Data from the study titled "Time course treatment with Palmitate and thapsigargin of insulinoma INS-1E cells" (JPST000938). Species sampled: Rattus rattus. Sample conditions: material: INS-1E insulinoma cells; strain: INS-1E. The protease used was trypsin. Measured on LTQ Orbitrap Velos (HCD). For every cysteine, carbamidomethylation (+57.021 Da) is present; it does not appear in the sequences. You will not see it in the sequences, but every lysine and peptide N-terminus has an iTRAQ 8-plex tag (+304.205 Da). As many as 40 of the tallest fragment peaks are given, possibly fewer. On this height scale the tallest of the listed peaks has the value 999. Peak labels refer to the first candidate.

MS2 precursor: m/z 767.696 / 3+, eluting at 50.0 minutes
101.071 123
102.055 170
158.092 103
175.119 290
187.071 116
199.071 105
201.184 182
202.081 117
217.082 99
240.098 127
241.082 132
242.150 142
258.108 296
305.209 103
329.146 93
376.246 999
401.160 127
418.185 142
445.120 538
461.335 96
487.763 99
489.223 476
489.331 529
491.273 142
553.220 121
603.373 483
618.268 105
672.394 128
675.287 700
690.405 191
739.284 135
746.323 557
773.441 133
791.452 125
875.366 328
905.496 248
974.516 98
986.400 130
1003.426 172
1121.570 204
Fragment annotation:
m/z 175.119: y1
m/z 553.220: y4
m/z 739.284: y6
m/z 376.246: b1
m/z 489.331: b2
m/z 603.373: b3
m/z 690.405: b4
m/z 791.452: b5
m/z 905.496: b6
m/z 1121.570: b8
m/z 158.092: y1-NH3
m/z 418.185: y3-CH4SO
m/z 489.223: y4-CH4SO
m/z 618.268: y5-CH4SO
m/z 675.287: y6-CH4SO
m/z 746.323: y7-CH4SO
m/z 875.366: y8-CH4SO
m/z 1003.426: y9-CH4SO
m/z 672.394: b4-H2O
m/z 773.441: b5-H2O
m/z 974.516: b7-H2O
m/z 461.335: a2
m/z 187.071: internal GE
m/z 199.071: internal SE-H2O
m/z 202.081: internal NS
m/z 217.082: internal SE
m/z 240.098: internal QE-H2O
m/z 242.150: internal LQ
m/z 258.108: internal QE
m/z 329.146: internal QEA
m/z 101.071: immonium Q
m/z 102.055: immonium E
m/z 305.209: cleaved tag
Peptide: ALNSTNSELQEAGEACM(+15.99)R
Certainty: 99%
Close rivals: none found
Chemical formula: C84[13C]7H153N28[15N]O36S2
Monoisotopic mass: 2300.0680 Da
Share of listed intensity explained: 85%
Bond coverage: 10 of 17
Precursor neutral mass: 2300.066 Da